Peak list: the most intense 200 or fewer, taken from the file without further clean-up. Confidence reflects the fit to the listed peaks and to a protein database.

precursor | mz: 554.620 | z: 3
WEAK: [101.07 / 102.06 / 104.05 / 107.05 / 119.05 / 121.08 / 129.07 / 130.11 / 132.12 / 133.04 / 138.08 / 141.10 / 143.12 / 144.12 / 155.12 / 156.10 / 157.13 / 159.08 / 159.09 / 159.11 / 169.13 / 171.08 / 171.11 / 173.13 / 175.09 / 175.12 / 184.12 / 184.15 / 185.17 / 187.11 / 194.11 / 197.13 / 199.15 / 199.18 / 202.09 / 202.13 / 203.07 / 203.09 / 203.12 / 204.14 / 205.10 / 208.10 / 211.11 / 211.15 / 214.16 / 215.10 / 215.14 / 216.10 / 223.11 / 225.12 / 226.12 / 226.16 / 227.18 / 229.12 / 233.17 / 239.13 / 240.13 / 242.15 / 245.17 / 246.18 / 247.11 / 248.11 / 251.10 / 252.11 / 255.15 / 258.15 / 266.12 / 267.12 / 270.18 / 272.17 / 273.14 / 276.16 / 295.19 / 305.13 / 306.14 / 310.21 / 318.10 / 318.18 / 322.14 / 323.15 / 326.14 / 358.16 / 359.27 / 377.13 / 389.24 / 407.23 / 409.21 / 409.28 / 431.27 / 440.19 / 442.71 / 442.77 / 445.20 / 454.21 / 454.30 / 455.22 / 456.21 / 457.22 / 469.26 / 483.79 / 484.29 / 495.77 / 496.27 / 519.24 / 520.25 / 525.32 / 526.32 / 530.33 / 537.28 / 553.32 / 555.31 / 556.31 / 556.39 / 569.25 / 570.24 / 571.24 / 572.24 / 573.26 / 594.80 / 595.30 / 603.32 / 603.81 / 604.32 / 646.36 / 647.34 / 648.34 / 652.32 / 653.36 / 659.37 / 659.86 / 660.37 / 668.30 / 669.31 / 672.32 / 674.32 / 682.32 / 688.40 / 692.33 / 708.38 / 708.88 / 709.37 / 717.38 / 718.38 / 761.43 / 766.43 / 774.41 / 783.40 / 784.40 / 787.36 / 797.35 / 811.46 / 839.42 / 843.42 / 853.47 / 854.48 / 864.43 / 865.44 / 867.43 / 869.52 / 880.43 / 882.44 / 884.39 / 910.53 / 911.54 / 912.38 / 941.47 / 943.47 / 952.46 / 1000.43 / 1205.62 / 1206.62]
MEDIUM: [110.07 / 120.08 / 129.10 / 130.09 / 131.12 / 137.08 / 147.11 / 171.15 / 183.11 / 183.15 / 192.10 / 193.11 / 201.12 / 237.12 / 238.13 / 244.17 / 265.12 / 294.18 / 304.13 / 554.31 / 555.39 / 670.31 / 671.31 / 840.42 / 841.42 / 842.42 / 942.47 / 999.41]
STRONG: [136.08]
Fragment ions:
| m/z | ion |
|---|---|
| 147.11 | y1 |
| 276.16 | y2 |
| 389.24 | y3 |
| 653.36 | y5 |
| 853.47 | y7 |
| 495.77 | y8++ |
| 1205.62 | y10 |
| 603.32 | y10++ |
| 659.86 | y11++ |
| 717.38 | y12++ |
| 229.12 | b2 |
| 129.10 | y1-H2O |
| 130.09 | y1-NH3 |
| 258.15 | y2-H2O |
| 318.18 | y5-H2O++ |
| 594.80 | y10-NH3++ |
| 211.11 | b2-H2O |
| 326.14 | b3-H2O |
| 440.19 | b8-NH3++ |
| 102.06 | a1 |
| 201.12 | a2 |
| 110.07 | Imm-H |
| 136.08 | Imm-Y |
| 130.11 | y1-H2O 13C |
| 202.13 | a2 13C |
| 496.27 | y8++ 13C |
| 595.30 | y10-NH3++ 13C |
| 603.81 | y10++ 13C |
| 604.32 | y10++ 13C2 |
| 660.37 | y11++ 13C |
| 854.48 | y7 13C |
| 1206.62 | y10 13C |
Peptide: EVDITNHSLTYIEK [99%]
Mods: none | Theoretical neutral mass: 1660.8308 Da | Explained intensity: 25% | Taxon: Candida albicans | Precursor neutral mass: 1660.838 Da | Residues whose order the peaks leave open: E1-V2, T5-N6, S8-L9, T10-Y11

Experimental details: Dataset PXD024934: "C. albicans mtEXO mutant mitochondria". Source organism: Candida albicans. The proteins had been digested by trypsin. The peptide ions were fragmented by HCD; the mass spectrometer was LTQ Orbitrap Elite.